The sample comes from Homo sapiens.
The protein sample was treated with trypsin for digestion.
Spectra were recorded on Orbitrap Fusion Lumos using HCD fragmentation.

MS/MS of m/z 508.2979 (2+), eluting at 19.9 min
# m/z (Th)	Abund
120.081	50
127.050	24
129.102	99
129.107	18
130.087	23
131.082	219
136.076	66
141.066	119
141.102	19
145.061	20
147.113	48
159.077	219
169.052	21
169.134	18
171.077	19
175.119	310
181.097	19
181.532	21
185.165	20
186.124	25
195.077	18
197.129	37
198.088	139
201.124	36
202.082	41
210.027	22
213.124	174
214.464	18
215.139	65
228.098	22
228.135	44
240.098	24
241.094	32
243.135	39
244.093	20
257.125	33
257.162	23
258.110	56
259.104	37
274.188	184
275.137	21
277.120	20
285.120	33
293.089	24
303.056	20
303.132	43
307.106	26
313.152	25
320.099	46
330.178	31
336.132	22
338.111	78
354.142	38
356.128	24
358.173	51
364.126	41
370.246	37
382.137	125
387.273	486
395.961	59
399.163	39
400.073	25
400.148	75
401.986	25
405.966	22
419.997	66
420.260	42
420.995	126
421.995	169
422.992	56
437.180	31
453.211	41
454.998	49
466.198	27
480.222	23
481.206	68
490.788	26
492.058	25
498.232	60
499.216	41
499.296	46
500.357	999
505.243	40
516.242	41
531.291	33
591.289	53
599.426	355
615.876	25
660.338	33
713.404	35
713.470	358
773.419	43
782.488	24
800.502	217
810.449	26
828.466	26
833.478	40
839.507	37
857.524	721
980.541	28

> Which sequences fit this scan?
1. GTGSNVILVR (confident, 99%)

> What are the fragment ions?
m/z 500.357: y4
m/z 857.524: y8
m/z 387.273: y3
m/z 713.470: y6
m/z 599.426: y5
m/z 175.119: y1
m/z 131.082: a2
m/z 159.077: b2
m/z 800.502: y7
m/z 274.188: y2
m/z 198.088: b3-H2O
m/z 141.066: b2-H2O
m/z 400.148: b5-NH3
m/z 498.232: b6-H2O
m/z 358.173: int. GSNV
m/z 499.296: prec-H2O 2+
m/z 303.132: b4
m/z 420.260: y8-H2O 2+
m/z 499.216: b6-NH3
m/z 516.242: b6
m/z 202.082: int. SN
m/z 399.163: b5-H2O
m/z 370.246: y3-NH3
m/z 839.507: y8-H2O
m/z 259.104: int. GSN
m/z 285.120: b4-H2O
m/z 241.094: int. GSN-H2O
m/z 127.050: int. GS-H2O
m/z 782.488: y7-H2O
m/z 257.162: y2-NH3
m/z 275.137: a4
m/z 145.061: int. GS

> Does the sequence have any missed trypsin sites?
Missed sites: 0.

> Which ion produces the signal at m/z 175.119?
The signal at m/z 175.119 corresponds to y1, namely the last residue (R), charge 1+.

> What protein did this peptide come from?
Low-density lipoprotein receptor-related protein 4 (LRP4, O75096), residues 1281 to 1290.